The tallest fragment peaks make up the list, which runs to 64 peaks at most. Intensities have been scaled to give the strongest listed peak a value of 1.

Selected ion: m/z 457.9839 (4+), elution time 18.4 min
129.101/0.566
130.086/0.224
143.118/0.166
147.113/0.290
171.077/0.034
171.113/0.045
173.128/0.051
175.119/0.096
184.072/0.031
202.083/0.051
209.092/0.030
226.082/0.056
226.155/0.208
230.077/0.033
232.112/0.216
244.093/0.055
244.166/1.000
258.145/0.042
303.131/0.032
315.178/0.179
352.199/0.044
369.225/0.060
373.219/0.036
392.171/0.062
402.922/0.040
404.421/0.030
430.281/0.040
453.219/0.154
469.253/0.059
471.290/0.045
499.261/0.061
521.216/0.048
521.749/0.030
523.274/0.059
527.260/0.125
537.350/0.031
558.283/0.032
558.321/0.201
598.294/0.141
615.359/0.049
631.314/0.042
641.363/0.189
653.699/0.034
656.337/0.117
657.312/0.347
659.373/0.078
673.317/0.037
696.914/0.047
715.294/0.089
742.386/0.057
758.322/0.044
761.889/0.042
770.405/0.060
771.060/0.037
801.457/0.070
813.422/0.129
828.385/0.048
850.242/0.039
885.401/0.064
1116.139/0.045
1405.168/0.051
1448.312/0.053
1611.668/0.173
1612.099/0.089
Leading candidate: ASRPGESKNDQTSNIPK
Certainty: confident, 99%
Modifications: none
Elemental formula: C74H125N25O29
Matched intensity: 51%
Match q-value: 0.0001
Protein: Afg3-like protein 2 (M41 family) (A0A3Q0KS05)
Neutral mass: 1827.906 Da
Ions assigned:
129.101/0.566 y(1)-H2O
130.086/0.224 y(1)-NH3
143.118/0.166 n/a
147.113/0.290 y(1)
171.077/0.034 n/a
171.113/0.045 n/a
173.128/0.051 n/a
175.119/0.096 n/a
184.072/0.031 n/a
202.083/0.051 n/a
209.092/0.030 n/a
226.082/0.056 n/a
226.155/0.208 y(2)-H2O
230.077/0.033 n/a
232.112/0.216 n/a
244.093/0.055 n/a
244.166/1.000 y(2)
258.145/0.042 n/a
303.131/0.032 int TSN
315.178/0.179 b(3)
352.199/0.044 n/a
369.225/0.060 n/a
373.219/0.036 n/a
392.171/0.062 n/a
402.922/0.040 n/a
404.421/0.030 n/a
430.281/0.040 n/a
453.219/0.154 n/a
469.253/0.059 b(5)
471.290/0.045 y(4)
499.261/0.061 n/a
521.216/0.048 n/a
521.749/0.030 b(10)^2
523.274/0.059 n/a
527.260/0.125 n/a
537.350/0.031 n/a
558.283/0.032 n/a
558.321/0.201 y(5)
598.294/0.141 b(6)
615.359/0.049 n/a
631.314/0.042 n/a
641.363/0.189 y(6)-H2O
653.699/0.034 n/a
656.337/0.117 n/a
657.312/0.347 n/a
659.373/0.078 y(6)
673.317/0.037 n/a
696.914/0.047 n/a
715.294/0.089 n/a
742.386/0.057 n/a
758.322/0.044 n/a
761.889/0.042 n/a
770.405/0.060 y(7)-NH3
771.060/0.037 n/a
801.457/0.070 n/a
813.422/0.129 b(8)
828.385/0.048 n/a
850.242/0.039 n/a
885.401/0.064 n/a
1116.139/0.045 n/a
1405.168/0.051 n/a
1448.312/0.053 n/a
1611.668/0.173 n/a
1612.099/0.089 n/a

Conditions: Origin (species): Schistosoma mansoni. Conditions of this sample: material: esophageal fragment; time: adult, 45 days after mouse infection. Protein digestion was performed with trypsin.